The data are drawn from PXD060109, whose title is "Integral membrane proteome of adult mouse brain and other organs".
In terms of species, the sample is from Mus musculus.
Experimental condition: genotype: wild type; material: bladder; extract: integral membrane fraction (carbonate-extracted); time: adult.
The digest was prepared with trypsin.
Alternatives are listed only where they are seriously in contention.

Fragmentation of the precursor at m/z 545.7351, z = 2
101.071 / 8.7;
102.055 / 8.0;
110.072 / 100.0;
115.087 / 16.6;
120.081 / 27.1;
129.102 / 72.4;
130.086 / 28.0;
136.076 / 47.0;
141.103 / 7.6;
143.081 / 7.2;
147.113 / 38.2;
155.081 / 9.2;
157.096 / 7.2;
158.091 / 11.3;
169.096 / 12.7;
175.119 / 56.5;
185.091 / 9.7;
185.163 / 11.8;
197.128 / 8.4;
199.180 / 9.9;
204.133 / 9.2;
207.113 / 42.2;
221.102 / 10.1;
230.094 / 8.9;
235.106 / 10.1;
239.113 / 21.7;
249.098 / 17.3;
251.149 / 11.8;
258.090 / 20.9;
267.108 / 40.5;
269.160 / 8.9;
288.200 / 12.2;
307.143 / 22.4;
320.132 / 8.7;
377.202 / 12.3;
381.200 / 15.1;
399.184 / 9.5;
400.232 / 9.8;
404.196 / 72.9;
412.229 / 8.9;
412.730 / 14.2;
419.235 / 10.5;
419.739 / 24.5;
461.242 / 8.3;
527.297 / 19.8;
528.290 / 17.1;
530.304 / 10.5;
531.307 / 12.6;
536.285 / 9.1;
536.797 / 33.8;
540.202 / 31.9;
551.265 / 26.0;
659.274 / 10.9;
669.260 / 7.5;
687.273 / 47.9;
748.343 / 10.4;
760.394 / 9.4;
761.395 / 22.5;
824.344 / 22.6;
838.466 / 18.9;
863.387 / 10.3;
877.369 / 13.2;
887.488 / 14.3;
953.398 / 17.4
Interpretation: HEASDFPC[Carbamidomethyl]K (very strong)
PTMs: carbamidomethylation on C8
Chemical formula: C46H67N13O16S
Calculated monoisotopic mass: 1089.4549 Da
Intensity explained: 46%
Bond coverage: 6 of 8
Protein: Tyrosine-protein phosphatase non-receptor type 1 (Ptpn1, P35821)
Measured neutral mass: 1089.456 Da
Residues whose order the peaks leave open: A3-D5
Fragment matches:
101.071 / 8.7 "?";
102.055 / 8.0 "immonium E";
110.072 / 100.0 "immonium H";
115.087 / 16.6 "?";
120.081 / 27.1 "immonium F";
129.102 / 72.4 "y1-H2O";
130.086 / 28.0 "y1-NH3";
136.076 / 47.0 "?";
141.103 / 7.6 "?";
143.081 / 7.2 "?";
147.113 / 38.2 "y1";
155.081 / 9.2 "?";
157.096 / 7.2 "?";
158.091 / 11.3 "?";
169.096 / 12.7 "?";
175.119 / 56.5 "?";
185.091 / 9.7 "?";
185.163 / 11.8 "?";
197.128 / 8.4 "?";
199.180 / 9.9 "?";
204.133 / 9.2 "?";
207.113 / 42.2 "?";
221.102 / 10.1 "?";
230.094 / 8.9 "?";
235.106 / 10.1 "?";
239.113 / 21.7 "a2";
249.098 / 17.3 "b2-H2O";
251.149 / 11.8 "?";
258.090 / 20.9 "?";
267.108 / 40.5 "b2";
269.160 / 8.9 "?";
288.200 / 12.2 "?";
307.143 / 22.4 "y2";
320.132 / 8.7 "b3-H2O";
377.202 / 12.3 "?";
381.200 / 15.1 "?";
399.184 / 9.5 "?";
400.232 / 9.8 "?";
404.196 / 72.9 "y3";
412.229 / 8.9 "?";
412.730 / 14.2 "?";
419.235 / 10.5 "?";
419.739 / 24.5 "?";
461.242 / 8.3 "?";
527.297 / 19.8 "?";
528.290 / 17.1 "?";
530.304 / 10.5 "?";
531.307 / 12.6 "?";
536.285 / 9.1 "?";
536.797 / 33.8 "?";
540.202 / 31.9 "b5";
551.265 / 26.0 "y4";
659.274 / 10.9 "a6";
669.260 / 7.5 "b6-H2O";
687.273 / 47.9 "b6";
748.343 / 10.4 "?";
760.394 / 9.4 "?";
761.395 / 22.5 "?";
824.344 / 22.6 "?";
838.466 / 18.9 "?";
863.387 / 10.3 "?";
877.369 / 13.2 "?";
887.488 / 14.3 "?";
953.398 / 17.4 "y8"